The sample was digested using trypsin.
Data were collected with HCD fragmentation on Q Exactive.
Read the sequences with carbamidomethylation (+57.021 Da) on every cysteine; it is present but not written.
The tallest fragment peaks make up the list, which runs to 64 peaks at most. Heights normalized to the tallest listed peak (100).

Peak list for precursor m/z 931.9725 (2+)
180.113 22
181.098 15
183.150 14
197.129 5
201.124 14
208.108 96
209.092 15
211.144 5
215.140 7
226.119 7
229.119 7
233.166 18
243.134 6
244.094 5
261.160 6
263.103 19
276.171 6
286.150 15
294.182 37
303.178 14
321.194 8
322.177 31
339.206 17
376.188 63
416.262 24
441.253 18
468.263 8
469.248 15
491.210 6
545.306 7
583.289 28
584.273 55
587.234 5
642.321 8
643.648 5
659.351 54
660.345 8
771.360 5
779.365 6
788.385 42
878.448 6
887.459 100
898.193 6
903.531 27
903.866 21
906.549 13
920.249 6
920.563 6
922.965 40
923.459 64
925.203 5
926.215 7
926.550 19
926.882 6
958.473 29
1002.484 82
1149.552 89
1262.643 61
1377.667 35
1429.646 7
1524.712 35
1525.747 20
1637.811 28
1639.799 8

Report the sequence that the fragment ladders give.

From precursor m/z 931.9725 and charge 2+, the neutral mass comes to 1861.930 Da.

y-ion ladder, read starting at the C-terminus, from H2O plus a proton (19.018):
y2 303.178: +284.160 = a mass that would fit Q + R
y3 416.262: +113.084 = L/I
y4 545.306: +129.044 = E
y5 659.351: +114.045 = N
y6 788.385: +129.034 = E
y7 887.459: +99.074 = V
y8 1002.484: +115.025 = D
y9 1149.552: +147.068 = F
y10 1262.643: +113.091 = L/I
y11 1377.667: +115.024 = D
y13 1637.811: +260.144 = a mass that would fit F + L/I
Last y ion to whole peptide (MH+): 225.13 = a mass that would fit P + Q

b ladder from the N-terminus, baseline proton = 1.007:
b2 226.119: +225.112 = a mass that would fit P + Q
b3 339.206: +113.087 = L/I

b 339.206 plus y 1377.667 differs from the neutral mass plus two protons by 147.07 = F

These steps get as far as [225.112]LFDLFDVENEL[284.160], leaving the gaps open. Leu and Ile weigh the same, so both are written L.

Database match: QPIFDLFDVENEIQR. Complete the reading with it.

QP accounts for the 225.112 gap (calc. 225.111).
QR accounts for the 284.160 gap (calc. 284.160).
Calculated mass 1861.921 Da; observed 1861.930 Da.

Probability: 99%
Peak labels:
- int PI-CO, 183.150
- int DL-CO, 201.124
- b2-H2O, 208.108
- b2-NH3, 209.092
- int PI, 211.144
- int EI-CO, 215.140
- b2, 226.119
- int DL, 229.119
- int IF-CO, 233.166
- int EI, 243.134
- int EN, 244.094
- int IF, 261.160
- int FD, 263.103
- y2-NH3, 286.150
- y2, 303.178
- b3-H2O, 321.194
- b3-NH3, 322.177
- b3, 339.206
- int IFD, 376.188
- y3, 416.262
- b4-H2O, 468.263
- b4-NH3, 469.248
- y4, 545.306
- b5-H2O, 583.289
- b5-NH3, 584.273
- y5-NH3, 642.321
- y5, 659.351
- y6-NH3, 771.360
- y6, 788.385
- y7, 887.459
- parent-H2O++, 922.965
- parent-NH3++, 923.459
- b8-H2O, 958.473
- y8, 1002.484
- y9, 1149.552
- y10, 1262.643
- y11, 1377.667
- b12-H2O, 1429.646
- y12, 1524.712
- y13, 1637.811